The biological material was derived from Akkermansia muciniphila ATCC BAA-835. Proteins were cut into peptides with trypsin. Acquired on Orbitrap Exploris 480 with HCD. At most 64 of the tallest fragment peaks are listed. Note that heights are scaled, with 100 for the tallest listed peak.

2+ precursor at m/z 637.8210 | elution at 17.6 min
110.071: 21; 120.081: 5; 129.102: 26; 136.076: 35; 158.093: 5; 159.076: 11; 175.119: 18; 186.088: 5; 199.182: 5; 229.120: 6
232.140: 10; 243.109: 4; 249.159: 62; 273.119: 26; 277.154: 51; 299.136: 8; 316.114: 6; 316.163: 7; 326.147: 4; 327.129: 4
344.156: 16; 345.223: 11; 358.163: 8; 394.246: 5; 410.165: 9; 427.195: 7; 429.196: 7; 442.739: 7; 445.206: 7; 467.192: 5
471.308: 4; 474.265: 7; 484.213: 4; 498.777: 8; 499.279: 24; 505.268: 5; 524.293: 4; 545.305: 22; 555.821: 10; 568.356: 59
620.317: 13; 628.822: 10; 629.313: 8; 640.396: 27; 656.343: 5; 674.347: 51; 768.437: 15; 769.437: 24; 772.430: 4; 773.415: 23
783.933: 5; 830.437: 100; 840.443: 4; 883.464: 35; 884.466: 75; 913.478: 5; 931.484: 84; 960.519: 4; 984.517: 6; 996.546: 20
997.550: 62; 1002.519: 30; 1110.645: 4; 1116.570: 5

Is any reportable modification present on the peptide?
None to report.

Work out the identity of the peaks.
175.12 y1 +R; 232.14 y2 +G; 345.22 y3 +I; 474.27 y4 +E; 545.31 y5 +A; 674.35 y6 +E; 773.42 y7 +V; 830.44 y8 +G; 931.48 y9 +T; 1002.52 y10 +A; 1116.57 y11 +N; 159.08 b2 +TG; 273.12 b3 +N; 344.16 b4 +A; 445.21 b5 +T; 158.09 y1-NH3; 656.34 y6-H2O; 913.48 y9-H2O; 984.52 y10-H2O; 326.15 b4-H2O; 327.13 b4-NH3; 427.20 b5-H2O; 484.21 b6-H2O; 316.16 a4; 628.82 precursor-H2O^2; 629.31 precursor-NH3^2; 186.09 internal-NA; 229.12 internal-VE; 243.11 internal-GNA; 429.20 internal-VEAE

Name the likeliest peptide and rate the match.
#1 TGNATGVEAEIGR, probability 99%
Probably co-isolated: YLIDEAPPAKR (2+), giving 277.15 b2; 505.27 b4; 568.36 y5; 768.44 y7; 883.46 y8; 996.55 y9